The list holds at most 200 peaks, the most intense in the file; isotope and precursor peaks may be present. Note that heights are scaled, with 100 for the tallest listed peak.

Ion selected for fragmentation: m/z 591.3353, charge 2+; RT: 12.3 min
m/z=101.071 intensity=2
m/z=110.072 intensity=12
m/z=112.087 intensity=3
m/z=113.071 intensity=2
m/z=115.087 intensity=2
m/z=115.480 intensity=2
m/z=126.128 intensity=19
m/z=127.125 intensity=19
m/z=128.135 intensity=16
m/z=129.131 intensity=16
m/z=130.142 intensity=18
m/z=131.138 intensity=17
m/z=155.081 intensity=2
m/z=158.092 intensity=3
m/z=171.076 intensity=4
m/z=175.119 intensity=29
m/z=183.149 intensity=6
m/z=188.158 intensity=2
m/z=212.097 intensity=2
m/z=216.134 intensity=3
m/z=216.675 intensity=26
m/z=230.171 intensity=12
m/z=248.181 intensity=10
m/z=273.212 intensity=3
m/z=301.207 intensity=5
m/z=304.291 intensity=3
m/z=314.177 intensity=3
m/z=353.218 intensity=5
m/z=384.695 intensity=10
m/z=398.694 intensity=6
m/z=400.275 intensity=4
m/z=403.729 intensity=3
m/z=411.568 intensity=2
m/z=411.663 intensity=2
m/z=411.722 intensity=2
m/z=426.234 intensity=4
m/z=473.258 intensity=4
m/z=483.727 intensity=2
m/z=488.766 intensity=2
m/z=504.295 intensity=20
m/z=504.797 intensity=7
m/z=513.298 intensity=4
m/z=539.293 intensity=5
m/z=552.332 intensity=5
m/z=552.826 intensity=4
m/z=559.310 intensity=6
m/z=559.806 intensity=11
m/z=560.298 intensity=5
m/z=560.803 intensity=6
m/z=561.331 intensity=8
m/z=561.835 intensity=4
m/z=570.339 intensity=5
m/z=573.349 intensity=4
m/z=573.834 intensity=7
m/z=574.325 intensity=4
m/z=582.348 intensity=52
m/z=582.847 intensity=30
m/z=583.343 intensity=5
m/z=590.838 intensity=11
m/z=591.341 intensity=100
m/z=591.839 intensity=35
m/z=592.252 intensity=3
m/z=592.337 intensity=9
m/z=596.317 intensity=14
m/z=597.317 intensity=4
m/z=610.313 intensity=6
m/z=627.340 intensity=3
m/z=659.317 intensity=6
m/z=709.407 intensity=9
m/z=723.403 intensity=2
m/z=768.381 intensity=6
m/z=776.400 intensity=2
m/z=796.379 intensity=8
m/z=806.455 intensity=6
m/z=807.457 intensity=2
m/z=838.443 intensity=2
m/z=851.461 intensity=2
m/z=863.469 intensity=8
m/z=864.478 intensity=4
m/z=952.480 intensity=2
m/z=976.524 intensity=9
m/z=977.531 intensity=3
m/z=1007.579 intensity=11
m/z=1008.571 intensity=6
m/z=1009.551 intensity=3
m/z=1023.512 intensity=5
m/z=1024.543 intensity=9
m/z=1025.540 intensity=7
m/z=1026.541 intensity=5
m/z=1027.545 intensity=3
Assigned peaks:
ion	m/z
Imm-Q	101.071
Imm-H	110.072
Imm-R-NH3	112.087
reporter ion	126.128
reporter ion	127.125
reporter ion	128.135
reporter ion	129.131
reporter ion	130.142
reporter ion	131.138
y1-NH3	158.092
y1	175.119
tag ion	230.171
y3-NH3	314.177
b5^2+	426.234
b2	473.258
b3	610.313
y6	709.407
b4	723.403
y7	838.443
b5	851.461
Sequence: (+229.16)-NEHIQVGR (confident, 98%)
Mods: a TMT 6/10/11-plex tag on the N-terminus; Calculated monoisotopic mass: 1180.6516 Da; Precursor mass error: +3.8 ppm; Bonds covered: 6 of 7; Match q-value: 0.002; Protein: DnaJ homolog subfamily C member 10 (Dnajc10, Q498R3); Residues: 393-400; Stretches of unproven order: V6-G7

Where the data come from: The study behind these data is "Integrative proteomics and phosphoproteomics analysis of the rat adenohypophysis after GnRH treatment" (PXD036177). Sampled organism(s): Rattus norvegicus. Protease for the digest: trypsin. Measured on Q Exactive HF (HCD).